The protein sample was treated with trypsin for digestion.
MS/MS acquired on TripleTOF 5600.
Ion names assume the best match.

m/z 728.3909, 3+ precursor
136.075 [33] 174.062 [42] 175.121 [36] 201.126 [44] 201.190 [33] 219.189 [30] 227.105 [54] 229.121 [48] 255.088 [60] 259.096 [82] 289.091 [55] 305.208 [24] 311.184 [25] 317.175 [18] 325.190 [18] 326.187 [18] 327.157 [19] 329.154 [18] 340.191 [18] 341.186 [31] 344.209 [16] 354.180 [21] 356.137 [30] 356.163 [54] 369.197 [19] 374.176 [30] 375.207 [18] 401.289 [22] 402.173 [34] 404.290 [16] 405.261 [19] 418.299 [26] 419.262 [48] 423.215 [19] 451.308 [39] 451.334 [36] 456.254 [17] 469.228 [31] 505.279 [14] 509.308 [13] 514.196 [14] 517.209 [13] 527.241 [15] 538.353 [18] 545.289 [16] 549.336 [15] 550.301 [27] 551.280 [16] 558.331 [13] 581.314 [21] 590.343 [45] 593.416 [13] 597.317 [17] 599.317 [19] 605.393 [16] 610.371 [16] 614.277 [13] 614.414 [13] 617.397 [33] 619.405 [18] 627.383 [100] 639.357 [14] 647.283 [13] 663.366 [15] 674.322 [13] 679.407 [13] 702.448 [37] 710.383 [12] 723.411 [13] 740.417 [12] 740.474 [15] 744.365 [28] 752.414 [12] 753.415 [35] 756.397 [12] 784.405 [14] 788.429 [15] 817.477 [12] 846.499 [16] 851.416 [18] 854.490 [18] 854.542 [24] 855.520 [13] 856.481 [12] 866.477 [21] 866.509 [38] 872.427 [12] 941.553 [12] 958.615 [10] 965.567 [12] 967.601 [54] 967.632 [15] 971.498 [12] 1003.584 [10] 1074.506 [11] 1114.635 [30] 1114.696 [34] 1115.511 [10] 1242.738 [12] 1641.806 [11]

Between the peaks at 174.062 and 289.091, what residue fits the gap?
Observed difference: 115.029. Matching residue: aspartate (D). Residue mass: 115.027.

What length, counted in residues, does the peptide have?
A total of 18 residues.

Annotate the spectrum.
y1 175.121; y3 401.289; y5 627.383; y6 740.474; y8 967.601; y9 1114.696; y10 1242.738; b1 174.062; b2 289.091; b3 402.173; y5-NH3 610.371; y9-NH3++ 549.336; a3 374.176

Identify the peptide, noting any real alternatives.
(+42.01)-MDLAPEELQFLNIPEILR (99%)